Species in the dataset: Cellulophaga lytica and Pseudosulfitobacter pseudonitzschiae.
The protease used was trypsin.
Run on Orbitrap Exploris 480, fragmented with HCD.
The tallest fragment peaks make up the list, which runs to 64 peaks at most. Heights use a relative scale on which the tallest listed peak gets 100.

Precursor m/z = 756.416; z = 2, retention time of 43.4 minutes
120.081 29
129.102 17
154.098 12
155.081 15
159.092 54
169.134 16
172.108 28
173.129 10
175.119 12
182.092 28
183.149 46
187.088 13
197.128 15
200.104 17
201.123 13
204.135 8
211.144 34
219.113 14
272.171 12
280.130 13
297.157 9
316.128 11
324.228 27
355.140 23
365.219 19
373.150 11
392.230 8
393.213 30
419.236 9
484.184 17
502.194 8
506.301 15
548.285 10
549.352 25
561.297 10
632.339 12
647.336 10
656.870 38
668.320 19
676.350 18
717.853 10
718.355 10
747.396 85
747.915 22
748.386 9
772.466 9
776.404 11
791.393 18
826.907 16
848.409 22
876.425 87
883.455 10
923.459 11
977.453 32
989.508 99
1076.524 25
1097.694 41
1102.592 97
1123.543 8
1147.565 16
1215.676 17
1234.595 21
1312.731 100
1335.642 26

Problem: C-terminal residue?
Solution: Arginine, written R.

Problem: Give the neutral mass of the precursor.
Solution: 1510.817 Da. Working: subtract the proton mass 1.00728 from the m/z, then multiply by 2.

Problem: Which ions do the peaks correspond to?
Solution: 172.108 (a2); 175.119 (y1); 182.092 (b2-18); 183.149 (internal PI-28); 200.104 (b2); 211.144 (internal PI); 280.130 (b3-17); 297.157 (b3); 324.228 (internal PIL); 392.230 (b4-18); 393.213 (b4-17); 506.301 (b5-17); 548.285 (y4); 656.870 (y11^2); 676.350 (y5); 876.425 (y7); 989.508 (y8); 1102.592 (y9); 1215.676 (y10); 1312.731 (y11)

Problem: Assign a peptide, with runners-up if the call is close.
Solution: QAPILLEAQEMLR (prob. 0.99)
Apparently also in the isolation window: EGWELAFVTSAVESEAGKGDGK/3 at m/z 756.37, with 204.135 (y2); 373.150 (b3); 502.194 (b4); 561.297 (y6); 632.339 (y7); 848.409 (y9); 977.453 (y10); 1076.524 (y11); 1147.565 (y12); 1234.595 (y13); 1335.642 (y14)